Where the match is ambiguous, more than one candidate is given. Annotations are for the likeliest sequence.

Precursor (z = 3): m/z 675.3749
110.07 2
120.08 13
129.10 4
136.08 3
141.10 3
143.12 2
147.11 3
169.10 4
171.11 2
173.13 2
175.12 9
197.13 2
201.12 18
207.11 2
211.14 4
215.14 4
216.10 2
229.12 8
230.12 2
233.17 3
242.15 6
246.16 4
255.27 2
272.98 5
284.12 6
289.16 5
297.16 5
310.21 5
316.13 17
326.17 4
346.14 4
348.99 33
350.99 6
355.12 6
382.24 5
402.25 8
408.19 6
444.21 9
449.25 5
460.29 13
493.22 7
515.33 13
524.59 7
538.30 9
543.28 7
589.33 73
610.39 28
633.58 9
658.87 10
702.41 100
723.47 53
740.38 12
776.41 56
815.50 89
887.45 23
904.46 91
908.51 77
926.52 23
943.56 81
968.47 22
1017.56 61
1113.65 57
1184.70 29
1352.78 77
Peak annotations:
mz,ion
702.41,y6
815.50,y7
943.56,y8
1352.78,y13
589.33,y5
1184.70,y11
926.52,y8-NH3
968.47,b11
201.12,a2
460.29,y4
538.30,int(PAAGLQ)
444.21,b5
175.12,y1
229.12,b2
543.28,b6
242.15,int(LQ)
297.16,int(PAAG)
326.17,int(VEP)
169.10,int(PA)
215.14,int(TL)
246.16,y2
141.10,int(PA-CO)
216.10,int(SGA)
197.13,int(TL-H2O)
143.12,int(AV-CO)
171.11,int(AV)
Rank 1: DLSGAVEPAAGLQLLETLAR
ID confidence: 0.99
Mods: none | Theoretical neutral mass: 2023.0950 Da | Precursor mass error: +3.9 ppm | Matched intensity: 48% | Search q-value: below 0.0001 | Measured neutral mass: 2023.103 Da
Further peaks fit a co-eluting peptide: TKAPLVLIAEDFGPEVLQTC[+57.0215]IINR/4 at m/z 675.12, with y2 289.16, y3 402.25, b6 610.39, b7 723.47, y6 776.41, y7 904.46, y8 1017.56

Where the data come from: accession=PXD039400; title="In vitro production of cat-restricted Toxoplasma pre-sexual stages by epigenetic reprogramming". The study's record names Homo sapiens and Toxoplasma gondii RH. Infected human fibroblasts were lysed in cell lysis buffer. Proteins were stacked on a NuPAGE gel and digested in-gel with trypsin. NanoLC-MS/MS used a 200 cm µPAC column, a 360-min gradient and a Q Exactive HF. Sample details: strain: RH AP2XII-1 mAID / AP2XI-2 mAID; material: infected human foreskin fibroblast cells; genotype: AP2XII-1 and AP2XI-2 conditional double knockdown (auxin-inducible degron); treatment: indole-3-acetic acid (AP2 depletion); time: 48 h; medium: DMEM with 10% fetal bovine serum. Digestion of the proteins employed trypsin. The data come from Q Exactive HF.